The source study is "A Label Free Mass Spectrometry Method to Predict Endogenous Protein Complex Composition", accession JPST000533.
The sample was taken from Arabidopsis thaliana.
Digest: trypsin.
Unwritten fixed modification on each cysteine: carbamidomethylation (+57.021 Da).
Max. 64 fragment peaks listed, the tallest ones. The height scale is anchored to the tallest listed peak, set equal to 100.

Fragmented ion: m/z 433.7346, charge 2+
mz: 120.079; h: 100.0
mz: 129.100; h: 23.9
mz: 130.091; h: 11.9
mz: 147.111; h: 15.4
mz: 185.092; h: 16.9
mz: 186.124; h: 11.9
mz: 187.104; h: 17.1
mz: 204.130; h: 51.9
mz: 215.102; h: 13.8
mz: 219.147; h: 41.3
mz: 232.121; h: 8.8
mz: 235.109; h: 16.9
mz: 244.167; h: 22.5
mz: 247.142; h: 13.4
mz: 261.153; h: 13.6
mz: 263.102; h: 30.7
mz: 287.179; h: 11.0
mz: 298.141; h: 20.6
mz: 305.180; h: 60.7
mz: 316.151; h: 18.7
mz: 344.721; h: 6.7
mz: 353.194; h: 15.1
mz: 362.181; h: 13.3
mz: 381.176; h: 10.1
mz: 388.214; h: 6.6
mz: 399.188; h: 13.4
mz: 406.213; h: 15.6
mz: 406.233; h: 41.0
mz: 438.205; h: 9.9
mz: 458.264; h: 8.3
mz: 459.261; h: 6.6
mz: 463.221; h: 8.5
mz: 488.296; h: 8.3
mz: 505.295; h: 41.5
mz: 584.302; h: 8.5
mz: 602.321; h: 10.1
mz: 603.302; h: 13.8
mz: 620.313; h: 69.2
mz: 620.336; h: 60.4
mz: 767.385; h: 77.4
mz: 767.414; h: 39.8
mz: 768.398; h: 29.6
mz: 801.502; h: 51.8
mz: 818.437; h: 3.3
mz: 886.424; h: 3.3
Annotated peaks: 120.079 is F immonium; 767.385 is y7; 305.180 is y3; 620.336 is y6; 204.130 is y2; 505.295 is y5; 219.147 is a2; 406.233 is y4; 263.102 is FD internal; 129.100 is y1-H2O; 316.151 is DVT internal; 187.104 is y2-NH3; 235.109 is FD-CO internal; 147.111 is y1; 215.102 is DV internal; 603.302 is y6-NH3; 247.142 is b2; 186.124 is y2-H2O; 602.321 is y6-H2O; 388.214 is y4-H2O
Best hit: VFDVTTGK
Conf.: confident
Formula: C39H63N9O13; Error: +0.1 ppm; Explained intensity: 61%; Observed mass: 865.455 Da; Residues whose order the peaks leave open: none